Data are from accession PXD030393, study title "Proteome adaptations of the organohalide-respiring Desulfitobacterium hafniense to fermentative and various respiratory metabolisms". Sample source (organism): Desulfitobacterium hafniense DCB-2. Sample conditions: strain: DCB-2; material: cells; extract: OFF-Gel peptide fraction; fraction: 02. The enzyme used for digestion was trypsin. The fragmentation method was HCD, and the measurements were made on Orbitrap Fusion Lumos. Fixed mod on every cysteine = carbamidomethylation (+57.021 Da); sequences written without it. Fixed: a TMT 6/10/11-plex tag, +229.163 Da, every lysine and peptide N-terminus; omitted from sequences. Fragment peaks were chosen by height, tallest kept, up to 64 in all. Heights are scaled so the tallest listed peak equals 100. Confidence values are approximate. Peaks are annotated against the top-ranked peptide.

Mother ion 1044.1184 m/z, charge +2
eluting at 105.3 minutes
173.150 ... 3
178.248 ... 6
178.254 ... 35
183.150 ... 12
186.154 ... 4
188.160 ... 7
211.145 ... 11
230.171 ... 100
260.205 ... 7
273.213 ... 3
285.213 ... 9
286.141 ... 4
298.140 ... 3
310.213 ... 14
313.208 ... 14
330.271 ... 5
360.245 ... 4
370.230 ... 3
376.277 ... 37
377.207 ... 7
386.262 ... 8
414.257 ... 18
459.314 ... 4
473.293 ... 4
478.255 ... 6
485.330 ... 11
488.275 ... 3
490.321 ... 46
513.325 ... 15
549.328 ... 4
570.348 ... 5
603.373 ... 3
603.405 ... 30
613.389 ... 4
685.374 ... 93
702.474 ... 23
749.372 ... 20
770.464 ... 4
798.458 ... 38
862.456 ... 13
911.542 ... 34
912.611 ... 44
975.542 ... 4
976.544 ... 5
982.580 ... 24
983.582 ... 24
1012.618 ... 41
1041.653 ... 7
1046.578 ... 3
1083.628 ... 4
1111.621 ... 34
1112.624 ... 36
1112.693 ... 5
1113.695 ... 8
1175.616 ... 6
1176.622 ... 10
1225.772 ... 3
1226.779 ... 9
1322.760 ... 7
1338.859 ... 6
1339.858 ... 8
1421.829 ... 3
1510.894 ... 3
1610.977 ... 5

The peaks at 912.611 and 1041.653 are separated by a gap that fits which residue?
It works out to 129.042, which fits glutamate (E) (residue mass 129.043).

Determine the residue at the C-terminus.
K = lysine.

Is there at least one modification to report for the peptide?
Reportable modification: yes; oxidation on M1.

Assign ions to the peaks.
376.277 y1 +K, 490.321 y2 +N, 603.405 y3 +I, 702.474 y4 +V, 912.611 y6 +PI, 1041.653 y7 +E, 1112.693 y8 +A, 1225.772 y9 +I, 613.389 y9 2+, 1338.859 y10 +I, 377.207 b1 +M[Oxidation], 478.255 b2 +T, 749.372 b5 +VGD, 862.456 b6 +I, 975.542 b7 +I, 1046.578 b8 +A, 1175.616 b9 +E, 473.293 y2-NH3, 414.257 b2-CH4SO, 513.325 b3-CH4SO, 570.348 b4-CH4SO, 685.374 b5-CH4SO, 798.458 b6-CH4SO, 911.542 b7-CH4SO, 982.580 b8-CH4SO, 1111.621 b9-CH4SO, 549.328 a3, 286.141 int. GDI, 298.140 int. AEP, 310.213 int. PIV, 230.171 whole tag, 976.544 b7 isotope, 983.582 b8-CH4SO isotope, 1112.624 b9-CH4SO isotope, 1339.858 y10 isotope

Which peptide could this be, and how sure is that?
M[Oxidation]TVGDIIAEPIVINK
Match probability: 99%

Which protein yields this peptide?
Oligopeptide/dipeptide ABC transporter, ATPase subunit (Dhaf_0457, B8G201), residues 109 to 123.